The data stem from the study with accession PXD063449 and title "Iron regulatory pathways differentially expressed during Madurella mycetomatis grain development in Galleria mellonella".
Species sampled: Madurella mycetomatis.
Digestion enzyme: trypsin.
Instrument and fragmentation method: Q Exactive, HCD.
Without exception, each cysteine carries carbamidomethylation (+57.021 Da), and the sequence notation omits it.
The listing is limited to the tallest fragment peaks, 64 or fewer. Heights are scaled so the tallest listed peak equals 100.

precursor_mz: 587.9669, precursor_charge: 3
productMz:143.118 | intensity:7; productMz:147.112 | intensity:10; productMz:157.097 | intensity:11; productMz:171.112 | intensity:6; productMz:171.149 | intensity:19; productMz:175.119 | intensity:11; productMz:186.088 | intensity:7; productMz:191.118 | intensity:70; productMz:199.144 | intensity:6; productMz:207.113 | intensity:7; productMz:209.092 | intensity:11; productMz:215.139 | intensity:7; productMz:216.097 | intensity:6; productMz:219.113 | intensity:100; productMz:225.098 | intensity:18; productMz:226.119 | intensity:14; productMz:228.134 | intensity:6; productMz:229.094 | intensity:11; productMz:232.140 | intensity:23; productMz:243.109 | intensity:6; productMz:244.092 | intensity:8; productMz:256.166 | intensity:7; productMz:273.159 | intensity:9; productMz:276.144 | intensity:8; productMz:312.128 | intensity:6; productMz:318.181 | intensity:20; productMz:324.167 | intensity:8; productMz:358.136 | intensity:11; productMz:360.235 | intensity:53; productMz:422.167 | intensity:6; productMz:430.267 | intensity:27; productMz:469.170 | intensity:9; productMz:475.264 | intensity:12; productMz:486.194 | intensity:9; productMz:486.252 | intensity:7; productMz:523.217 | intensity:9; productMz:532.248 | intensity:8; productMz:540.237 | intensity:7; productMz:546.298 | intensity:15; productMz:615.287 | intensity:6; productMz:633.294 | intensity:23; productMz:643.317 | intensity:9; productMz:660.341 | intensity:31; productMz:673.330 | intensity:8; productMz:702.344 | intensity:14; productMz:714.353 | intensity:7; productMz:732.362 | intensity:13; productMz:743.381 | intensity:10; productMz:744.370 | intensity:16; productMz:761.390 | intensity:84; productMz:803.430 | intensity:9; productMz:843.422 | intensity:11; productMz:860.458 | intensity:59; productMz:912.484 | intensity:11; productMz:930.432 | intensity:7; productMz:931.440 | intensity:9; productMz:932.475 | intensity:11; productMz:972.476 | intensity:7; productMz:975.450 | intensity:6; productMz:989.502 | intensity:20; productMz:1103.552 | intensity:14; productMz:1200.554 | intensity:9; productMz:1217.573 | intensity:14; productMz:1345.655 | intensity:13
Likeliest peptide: FAVVGANNEVTNADGRK, probability 0.99
Modifications: none | Calculated monoisotopic mass: 1760.8806 Da | Precursor mass error: -1.0 ppm | Matched intensity: 70% | Cleavages seen: 13 of 16 | Organism: Madurella mycetomatis | Neutral mass: 1760.879 Da | Peptide ends: one end was not made by the enzyme | Stretches of unproven order: F1-A2, G5-A6, G15-R16
What each peak is:
productMz:143.118 | intensity:7 | id:int AV-CO; productMz:147.112 | intensity:10 | id:y(1); productMz:157.097 | intensity:11 | id:int VG; productMz:171.112 | intensity:6 | id:int AV; productMz:171.149 | intensity:19 | id:int VV-CO; productMz:175.119 | intensity:11 | id:unknown; productMz:186.088 | intensity:7 | id:int AN; productMz:191.118 | intensity:70 | id:a(2); productMz:199.144 | intensity:6 | id:int VV; productMz:207.113 | intensity:7 | id:unknown; productMz:209.092 | intensity:11 | id:unknown; productMz:215.139 | intensity:7 | id:unknown; productMz:216.097 | intensity:6 | id:int TN; productMz:219.113 | intensity:100 | id:b(2); productMz:225.098 | intensity:18 | id:unknown; productMz:226.119 | intensity:14 | id:unknown; productMz:228.134 | intensity:6 | id:int VGA; productMz:229.094 | intensity:11 | id:int NN; productMz:232.140 | intensity:23 | id:unknown; productMz:243.109 | intensity:6 | id:int GAN; productMz:244.092 | intensity:8 | id:int NE; productMz:256.166 | intensity:7 | id:int VVG; productMz:273.159 | intensity:9 | id:unknown; productMz:276.144 | intensity:8 | id:unknown; productMz:312.128 | intensity:6 | id:unknown; productMz:318.181 | intensity:20 | id:b(3); productMz:324.167 | intensity:8 | id:unknown; productMz:358.136 | intensity:11 | id:int NNE; productMz:360.235 | intensity:53 | id:y(3); productMz:422.167 | intensity:6 | id:unknown; productMz:430.267 | intensity:27 | id:unknown; productMz:469.170 | intensity:9 | id:unknown; productMz:475.264 | intensity:12 | id:y(4); productMz:486.194 | intensity:9 | id:unknown; productMz:486.252 | intensity:7 | id:y(9)-H2O++; productMz:523.217 | intensity:9 | id:unknown; productMz:532.248 | intensity:8 | id:unknown; productMz:540.237 | intensity:7 | id:unknown; productMz:546.298 | intensity:15 | id:y(5); productMz:615.287 | intensity:6 | id:unknown; productMz:633.294 | intensity:23 | id:unknown; productMz:643.317 | intensity:9 | id:y(6)-NH3; productMz:660.341 | intensity:31 | id:y(6); productMz:673.330 | intensity:8 | id:y(13)++; productMz:702.344 | intensity:14 | id:unknown; productMz:714.353 | intensity:7 | id:y(14)-NH3++; productMz:732.362 | intensity:13 | id:unknown; productMz:743.381 | intensity:10 | id:y(7)-H2O; productMz:744.370 | intensity:16 | id:y(7)-NH3; productMz:761.390 | intensity:84 | id:y(7); productMz:803.430 | intensity:9 | id:unknown; productMz:843.422 | intensity:11 | id:y(8)-NH3; productMz:860.458 | intensity:59 | id:y(8); productMz:912.484 | intensity:11 | id:unknown; productMz:930.432 | intensity:7 | id:unknown; productMz:931.440 | intensity:9 | id:unknown; productMz:932.475 | intensity:11 | id:unknown; productMz:972.476 | intensity:7 | id:y(9)-NH3; productMz:975.450 | intensity:6 | id:unknown; productMz:989.502 | intensity:20 | id:y(9); productMz:1103.552 | intensity:14 | id:y(10); productMz:1200.554 | intensity:9 | id:y(11)-NH3; productMz:1217.573 | intensity:14 | id:y(11); productMz:1345.655 | intensity:13 | id:y(13)